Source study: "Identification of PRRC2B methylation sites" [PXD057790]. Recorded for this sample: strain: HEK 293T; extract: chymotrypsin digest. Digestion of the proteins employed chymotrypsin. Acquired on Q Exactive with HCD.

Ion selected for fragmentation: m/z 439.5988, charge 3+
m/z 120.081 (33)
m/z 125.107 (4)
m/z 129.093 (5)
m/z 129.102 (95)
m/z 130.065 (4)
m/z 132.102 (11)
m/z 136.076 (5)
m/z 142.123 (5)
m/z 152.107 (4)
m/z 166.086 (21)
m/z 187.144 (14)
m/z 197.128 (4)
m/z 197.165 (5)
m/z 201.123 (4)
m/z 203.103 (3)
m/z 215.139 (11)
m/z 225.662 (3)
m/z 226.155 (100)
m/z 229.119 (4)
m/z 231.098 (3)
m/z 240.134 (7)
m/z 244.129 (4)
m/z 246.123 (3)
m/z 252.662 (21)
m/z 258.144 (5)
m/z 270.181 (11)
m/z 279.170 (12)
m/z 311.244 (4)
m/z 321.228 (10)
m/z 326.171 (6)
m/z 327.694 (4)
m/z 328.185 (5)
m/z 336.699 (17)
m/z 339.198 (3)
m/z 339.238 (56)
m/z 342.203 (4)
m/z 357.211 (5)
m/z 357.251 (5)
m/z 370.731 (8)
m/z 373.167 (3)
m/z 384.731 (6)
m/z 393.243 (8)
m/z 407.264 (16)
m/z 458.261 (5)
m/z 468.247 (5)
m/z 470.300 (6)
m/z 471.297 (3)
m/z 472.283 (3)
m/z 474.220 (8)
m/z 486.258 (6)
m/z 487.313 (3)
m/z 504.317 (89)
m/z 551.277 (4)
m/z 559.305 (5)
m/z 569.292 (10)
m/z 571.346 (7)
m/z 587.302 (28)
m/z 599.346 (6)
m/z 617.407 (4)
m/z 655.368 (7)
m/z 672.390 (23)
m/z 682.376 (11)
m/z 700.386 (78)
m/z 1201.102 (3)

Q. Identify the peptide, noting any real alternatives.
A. LTEKDLIPKLF
Certainty: near certain
Not ruled out: none

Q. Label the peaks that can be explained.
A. y1 166.086; y2 279.170; y3 407.264; y4 504.317; y4(2+) 252.662; y5 617.407; b2 215.139; b5 587.302; b6 700.386; b2-H2O 197.128; b3-H2O 326.171; b5-H2O 569.292; b6-H2O 682.376; a2 187.144; a5 559.305; a6 672.390; DL-CO internal 201.123; TE-CO internal 203.103; PK internal 226.155; DL internal 229.119; TE internal 231.098; EK-H2O internal 240.134; KD internal 244.129; EK internal 258.144; IPK internal 339.238; DLI internal 342.203; KDL internal 357.211; KDLI internal 470.300; TEKD internal 474.220; EKDL internal 486.258; imm F 120.081

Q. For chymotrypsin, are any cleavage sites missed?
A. 3 skipped, after L1, L6 and L10.

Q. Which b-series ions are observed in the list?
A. b2, b5 and b6.

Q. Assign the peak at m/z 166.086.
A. The ion at m/z 166.086 is y1, corresponding to the last residue (F), charge 1+.

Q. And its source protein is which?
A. Large ribosomal subunit protein bL17m (MRPL17, Q9NRX2), residues 80 to 90.